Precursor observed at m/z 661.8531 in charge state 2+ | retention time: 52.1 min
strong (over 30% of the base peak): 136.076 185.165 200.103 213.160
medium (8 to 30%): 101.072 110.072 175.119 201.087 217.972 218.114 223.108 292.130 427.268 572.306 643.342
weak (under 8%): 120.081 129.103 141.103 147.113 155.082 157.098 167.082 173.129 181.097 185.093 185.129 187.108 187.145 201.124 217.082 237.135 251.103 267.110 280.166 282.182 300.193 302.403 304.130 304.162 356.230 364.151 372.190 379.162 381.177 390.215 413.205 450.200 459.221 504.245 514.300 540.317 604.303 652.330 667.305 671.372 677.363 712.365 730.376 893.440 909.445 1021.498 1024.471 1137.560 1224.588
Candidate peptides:
#1 LVSEK[+114.0429]LASYQA (confidence 0.99)
Modified residues: a diglycine remnant of ubiquitin on K5; Precursor error: +2.9 ppm; Share of listed intensity explained: 67%; Cleavages seen: 5 of 10; Protein match: Myc proto-oncogene protein (MYC, P01106)
Interpreted peaks:
m/z 185.165: a2
m/z 136.076: imm Y
m/z 200.103: y2-H2O
m/z 213.160: b2
m/z 201.087: y2-NH3
m/z 218.114: y2
m/z 223.108: int. SY-CO
m/z 292.130: int. YQ
m/z 101.072: imm Q
m/z 427.268: int. K[+114.0429]LA
m/z 572.306: int. SEK[+114.0429]L
m/z 251.103: int. SY
m/z 459.221: int. SEK[+114.0429]
m/z 356.230: int. K[+114.0429]L
m/z 514.300: int. K[+114.0429]LAS
m/z 300.193: b3
m/z 381.177: y3
m/z 217.082: int. SE
m/z 364.151: y3-NH3
m/z 379.162: int. SYQ
m/z 450.200: y4-H2O
m/z 671.372: b5
m/z 187.108: int. VS
m/z 652.330: y6
m/z 185.129: int. LA
m/z 372.190: int. EK[+114.0429]
m/z 282.182: b3-H2O

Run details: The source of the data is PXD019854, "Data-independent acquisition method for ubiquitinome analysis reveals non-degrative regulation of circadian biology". Sample organism: Homo sapiens. The sample: strain: U2OS; material: cells; treatment: MG132 (proteasome inhibitor); dose: 10 µM; time: 4 h; medium: DMEM with 10% fetal bovine serum; extract: diGly (K-ε-GG) antibody enrichment; fraction: pool P2. Cleavage enzyme: trypsin. Spectra from Q Exactive, fragmentation method HCD.